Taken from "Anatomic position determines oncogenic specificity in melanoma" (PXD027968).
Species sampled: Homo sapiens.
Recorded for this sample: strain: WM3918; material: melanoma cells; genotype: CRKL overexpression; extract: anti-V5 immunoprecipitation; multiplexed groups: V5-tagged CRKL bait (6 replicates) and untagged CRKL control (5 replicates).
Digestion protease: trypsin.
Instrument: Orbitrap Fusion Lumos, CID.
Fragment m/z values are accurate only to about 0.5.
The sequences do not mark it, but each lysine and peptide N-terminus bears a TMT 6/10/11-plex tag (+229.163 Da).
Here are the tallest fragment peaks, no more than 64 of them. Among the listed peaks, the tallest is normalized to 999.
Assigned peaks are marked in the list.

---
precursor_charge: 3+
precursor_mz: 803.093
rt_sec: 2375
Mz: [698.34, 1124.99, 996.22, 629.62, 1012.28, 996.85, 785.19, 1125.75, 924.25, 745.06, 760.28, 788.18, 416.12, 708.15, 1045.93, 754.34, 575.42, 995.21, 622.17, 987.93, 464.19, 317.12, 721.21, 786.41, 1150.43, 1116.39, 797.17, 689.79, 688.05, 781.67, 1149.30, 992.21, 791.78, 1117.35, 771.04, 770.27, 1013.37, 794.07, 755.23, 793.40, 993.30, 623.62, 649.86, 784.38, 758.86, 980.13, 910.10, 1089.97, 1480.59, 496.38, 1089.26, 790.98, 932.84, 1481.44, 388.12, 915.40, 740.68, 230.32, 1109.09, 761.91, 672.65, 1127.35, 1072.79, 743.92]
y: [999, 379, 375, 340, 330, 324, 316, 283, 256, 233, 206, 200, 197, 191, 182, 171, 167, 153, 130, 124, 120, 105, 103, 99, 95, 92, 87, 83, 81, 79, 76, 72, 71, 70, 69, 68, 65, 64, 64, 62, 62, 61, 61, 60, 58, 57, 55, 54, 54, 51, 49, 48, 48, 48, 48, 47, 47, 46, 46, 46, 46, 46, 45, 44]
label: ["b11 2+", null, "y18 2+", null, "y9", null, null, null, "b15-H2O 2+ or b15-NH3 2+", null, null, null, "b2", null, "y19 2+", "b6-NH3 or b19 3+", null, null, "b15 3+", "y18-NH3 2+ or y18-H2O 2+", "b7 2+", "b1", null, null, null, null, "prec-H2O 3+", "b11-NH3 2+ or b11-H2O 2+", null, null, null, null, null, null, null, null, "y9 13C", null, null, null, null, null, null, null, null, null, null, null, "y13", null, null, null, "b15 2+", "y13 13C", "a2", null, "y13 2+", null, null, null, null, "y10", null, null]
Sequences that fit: {"SVPSGNRPQQDQQGRPLSVQ": "75%"}
Measured neutral mass: 2406.257 Da